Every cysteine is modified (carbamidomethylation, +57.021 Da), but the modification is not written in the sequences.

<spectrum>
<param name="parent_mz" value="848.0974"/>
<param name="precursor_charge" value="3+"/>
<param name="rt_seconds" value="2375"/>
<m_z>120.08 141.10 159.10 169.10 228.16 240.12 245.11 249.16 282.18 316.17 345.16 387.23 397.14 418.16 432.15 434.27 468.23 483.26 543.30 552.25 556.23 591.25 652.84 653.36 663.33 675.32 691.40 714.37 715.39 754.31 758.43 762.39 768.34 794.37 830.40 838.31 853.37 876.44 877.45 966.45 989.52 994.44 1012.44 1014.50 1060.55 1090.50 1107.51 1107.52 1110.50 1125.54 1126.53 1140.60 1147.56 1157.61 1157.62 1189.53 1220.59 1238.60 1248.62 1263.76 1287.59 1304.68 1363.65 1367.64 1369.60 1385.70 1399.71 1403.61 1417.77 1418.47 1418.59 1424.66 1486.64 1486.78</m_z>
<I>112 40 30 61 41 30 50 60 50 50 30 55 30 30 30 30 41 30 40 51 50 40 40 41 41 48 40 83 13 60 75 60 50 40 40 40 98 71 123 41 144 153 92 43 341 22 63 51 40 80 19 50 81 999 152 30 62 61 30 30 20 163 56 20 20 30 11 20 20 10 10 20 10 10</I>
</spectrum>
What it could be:
1) LYQM[Oxidation]QSSGTLLFPAINVNDSVTK 99%
Calculated monoisotopic mass: 2541.2785 Da
Precursor mass error: -3.2 ppm
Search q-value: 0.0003
From protein: Adenosylhomocysteinase (E5676_scaffold275G00860, A0A5D3DDB7)
Residues: 213-235
Protein's organism: Cucumis melo
Order taken from the database: L1-M4, Q5-T9, N18-D19, S20-K23
Assigned peaks: y4 = 434.27 | y6 = 663.33 | y7 = 762.39 | y8 = 876.44 | y9 = 989.52 | y10 = 1060.55 | y11 = 1157.61 | y12 = 1304.68 | y12²⁺ = 652.84 | y13 = 1417.77 | b4 = 552.25 | b9 = 1012.44 | b10 = 1125.54 | b11 = 1238.60 | b12 = 1385.70 | y11-NH3 = 1140.60 | b9-H2O = 994.44 | b10-H2O = 1107.51 | b11-H2O = 1220.59 | b12-H2O = 1367.64 | a2 = 249.16 | internal PA-CO = 141.10 | internal PA = 169.10 | internal PAI = 282.18 | internal FPA = 316.17 | Imm-F = 120.08

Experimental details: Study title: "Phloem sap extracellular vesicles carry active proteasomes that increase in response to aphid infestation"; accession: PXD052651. The origin of the sample is Cucumis melo var. momordica. Experimental condition: material: phloem sap extracellular vesicles. Proteolysis was carried out with trypsin. Mass spectrometer: TripleTOF 5600.